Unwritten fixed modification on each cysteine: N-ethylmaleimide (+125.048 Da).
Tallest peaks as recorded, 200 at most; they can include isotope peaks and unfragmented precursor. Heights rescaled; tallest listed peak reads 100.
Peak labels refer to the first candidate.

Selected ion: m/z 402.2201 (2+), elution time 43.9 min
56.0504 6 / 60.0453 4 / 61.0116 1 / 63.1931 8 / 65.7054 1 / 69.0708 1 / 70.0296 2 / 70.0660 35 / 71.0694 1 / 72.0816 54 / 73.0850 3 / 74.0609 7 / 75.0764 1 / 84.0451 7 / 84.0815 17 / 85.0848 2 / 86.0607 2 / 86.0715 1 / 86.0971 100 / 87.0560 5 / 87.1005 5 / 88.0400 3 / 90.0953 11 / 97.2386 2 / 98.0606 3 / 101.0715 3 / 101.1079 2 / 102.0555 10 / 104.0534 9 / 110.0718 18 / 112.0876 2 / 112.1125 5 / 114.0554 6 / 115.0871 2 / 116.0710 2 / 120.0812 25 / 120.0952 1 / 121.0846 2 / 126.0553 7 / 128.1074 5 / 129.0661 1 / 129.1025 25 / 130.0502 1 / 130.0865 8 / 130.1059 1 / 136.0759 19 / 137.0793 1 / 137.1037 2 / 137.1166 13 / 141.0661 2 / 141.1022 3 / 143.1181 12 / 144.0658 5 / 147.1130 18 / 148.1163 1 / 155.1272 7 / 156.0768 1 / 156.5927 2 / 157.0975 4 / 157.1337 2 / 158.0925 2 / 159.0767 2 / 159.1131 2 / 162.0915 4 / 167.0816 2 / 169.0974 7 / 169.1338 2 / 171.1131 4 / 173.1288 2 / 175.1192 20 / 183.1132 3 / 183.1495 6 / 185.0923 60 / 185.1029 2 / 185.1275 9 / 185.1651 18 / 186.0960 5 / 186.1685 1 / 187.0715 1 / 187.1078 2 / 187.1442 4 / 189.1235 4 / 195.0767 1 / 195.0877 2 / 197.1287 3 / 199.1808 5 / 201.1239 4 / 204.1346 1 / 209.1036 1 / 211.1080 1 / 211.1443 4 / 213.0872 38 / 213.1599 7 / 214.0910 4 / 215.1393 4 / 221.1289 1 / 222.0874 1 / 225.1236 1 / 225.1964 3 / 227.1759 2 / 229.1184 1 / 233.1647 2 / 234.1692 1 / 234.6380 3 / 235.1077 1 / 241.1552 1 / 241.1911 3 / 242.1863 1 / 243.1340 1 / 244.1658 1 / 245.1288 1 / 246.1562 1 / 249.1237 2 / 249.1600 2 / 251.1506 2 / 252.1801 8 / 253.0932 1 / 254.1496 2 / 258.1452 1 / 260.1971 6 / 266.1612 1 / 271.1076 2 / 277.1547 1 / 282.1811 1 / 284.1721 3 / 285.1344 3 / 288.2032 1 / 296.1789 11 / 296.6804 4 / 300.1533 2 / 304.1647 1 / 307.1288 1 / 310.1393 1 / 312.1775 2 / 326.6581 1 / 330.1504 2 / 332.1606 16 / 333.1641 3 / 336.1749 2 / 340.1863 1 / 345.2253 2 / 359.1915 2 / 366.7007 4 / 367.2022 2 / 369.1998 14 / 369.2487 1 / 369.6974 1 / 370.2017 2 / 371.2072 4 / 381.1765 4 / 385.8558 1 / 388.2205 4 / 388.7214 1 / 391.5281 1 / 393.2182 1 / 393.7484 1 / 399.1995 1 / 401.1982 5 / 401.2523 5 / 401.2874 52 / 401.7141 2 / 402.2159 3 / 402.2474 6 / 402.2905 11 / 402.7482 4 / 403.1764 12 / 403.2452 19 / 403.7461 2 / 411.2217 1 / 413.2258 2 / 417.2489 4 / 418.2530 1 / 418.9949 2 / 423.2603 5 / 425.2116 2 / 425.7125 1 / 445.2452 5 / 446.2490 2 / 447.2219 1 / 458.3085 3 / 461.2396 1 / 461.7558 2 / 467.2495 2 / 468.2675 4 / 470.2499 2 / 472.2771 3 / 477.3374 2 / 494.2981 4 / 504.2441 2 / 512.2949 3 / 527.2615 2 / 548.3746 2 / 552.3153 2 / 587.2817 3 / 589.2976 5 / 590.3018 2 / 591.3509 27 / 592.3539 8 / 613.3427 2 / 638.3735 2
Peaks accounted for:
70.0660  imm(P)
71.0694  imm(P) M+1
84.0815  imm(K-NH3)
85.0848  imm(K-NH3) M+1
86.0971  imm(L/I)
87.1005  imm(L/I) M+1
88.0400  imm(D)
98.0606  b1
101.1079  imm(K)
129.1025  y1-H2O
130.0865  y1-NH3
130.1059  y1-H2O M+1
136.0759  imm(Y)
137.0793  imm(Y) M+1
147.1130  y1
148.1163  y1 M+1
185.0923  a2
195.0767  b2-H2O
213.0872  b2
214.0910  b2 M+1
242.1863  y2-H2O
260.1971  y2
296.1789  y5 2+
296.6804  y5 2+ M+1
310.1393  b3
332.1606  internal PAY
333.1641  internal PAY M+1
381.1765  b4
393.2182  p-H2O 2+
402.2159  p 2+
423.2603  y3
445.2452  internal PAYL
446.2490  internal PAYL M+1
494.2981  y4
591.3509  y5
592.3539  y5 M+1
Top candidate: [Delta:H(2)C(2)]-ADPAYLK
Reliability: 80%

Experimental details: The sample is from Drosophila melanogaster. The sample: strain: S2R+; material: cells; silac mix: Hakai knockdown (heavy) vs lacZ control knockdown (light), forward. Protein cleavage by trypsin. Precursors were fragmented using HCD; instrument: Q Exactive Plus.